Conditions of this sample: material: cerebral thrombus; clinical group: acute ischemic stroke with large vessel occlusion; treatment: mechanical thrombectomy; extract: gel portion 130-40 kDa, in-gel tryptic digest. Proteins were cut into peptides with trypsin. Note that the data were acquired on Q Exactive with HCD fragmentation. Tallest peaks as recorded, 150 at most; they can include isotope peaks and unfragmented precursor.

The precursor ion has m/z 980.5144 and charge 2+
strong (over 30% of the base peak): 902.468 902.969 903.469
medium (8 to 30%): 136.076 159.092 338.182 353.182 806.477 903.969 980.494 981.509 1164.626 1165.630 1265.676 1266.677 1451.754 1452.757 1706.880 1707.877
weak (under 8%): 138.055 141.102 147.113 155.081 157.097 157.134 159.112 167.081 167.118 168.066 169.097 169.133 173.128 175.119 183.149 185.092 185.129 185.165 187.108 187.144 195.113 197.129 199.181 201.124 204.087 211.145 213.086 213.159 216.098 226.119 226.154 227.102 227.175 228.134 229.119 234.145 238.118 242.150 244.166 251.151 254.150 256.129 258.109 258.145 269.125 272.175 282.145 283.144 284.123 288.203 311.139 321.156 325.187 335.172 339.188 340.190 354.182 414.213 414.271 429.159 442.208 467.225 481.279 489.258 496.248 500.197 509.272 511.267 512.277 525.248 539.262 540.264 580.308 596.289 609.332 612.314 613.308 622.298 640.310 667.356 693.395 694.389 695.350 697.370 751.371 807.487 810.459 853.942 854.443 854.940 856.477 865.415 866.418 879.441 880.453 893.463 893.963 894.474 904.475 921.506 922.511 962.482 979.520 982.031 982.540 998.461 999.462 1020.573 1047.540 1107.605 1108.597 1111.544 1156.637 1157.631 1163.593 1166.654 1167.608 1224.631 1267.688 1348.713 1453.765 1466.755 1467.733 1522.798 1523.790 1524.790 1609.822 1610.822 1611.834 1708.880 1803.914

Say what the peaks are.
ion	m/z
imm Y	136.076
b2	157.097
imm W	159.092
internal SV-CO	159.112
internal PS-H2O	167.081
internal PP-CO	167.118
internal SV-H2O	169.097
internal VP-CO	169.133
y1	175.119
internal PS	185.092
internal SV	187.108
internal PP	195.113
internal VP	197.129
internal IL-CO	199.181
internal DI-CO	201.124
a3	226.154
internal IL	227.175
internal DI	229.119
internal PSA-H2O	238.118
b3	254.150
internal PSA	256.129
internal PPS	282.145
y2-NH3	321.156
y2	338.182
y2 iso1	339.188
internal PPSA	353.182
internal PPSA iso1	354.182
internal PSAW	442.208
y3	467.225
a6	481.279
b6	509.272
internal PPSAW	539.262
internal PPSAW iso1	540.264
y4	580.308
internal PPSAWT	640.310
a7	667.356
y5	693.395
b7	695.350
y6	806.477
y6 iso1	807.487
y15 2+	853.942
y15 2+ iso1	854.443
y15 2+ iso2	854.940
y16-H2O 2+	893.463
y16-H2O 2+ iso1	893.963
y16 2+	902.468
y16 2+ iso1	902.969
y16 2+ iso2	903.469
y16 2+ iso3	903.969
y7	921.506
y7 iso1	922.511
y8	1020.573
y9	1107.605
y10	1164.626
y10 iso1	1165.630
y11	1265.676
y11 iso1	1266.677
y11 iso2	1267.688
y12	1451.754
y12 iso1	1452.757
y12 iso2	1453.765
y13	1522.798
y13 iso1	1523.790
y13 iso2	1524.790
y14	1609.822
y14 iso1	1610.822
y14 iso2	1611.834
y15	1706.880
y15 iso1	1707.877
y15 iso2	1708.880
y16	1803.914

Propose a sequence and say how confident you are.
GVPPSAWTGSVDILLEYR [near certain]

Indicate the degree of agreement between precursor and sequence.
From the calculated m/z, 980.5124, an error of +2.1 ppm follows.

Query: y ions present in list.
y1, y2, y3, y4, y5, y6, y7, y8, y9, y10, y11, y12, y13, y14, y15 and y16.

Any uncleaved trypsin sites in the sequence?
None.

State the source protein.
Coagulation factor XIII A chain (F13A1, P00488), residues 287 to 304.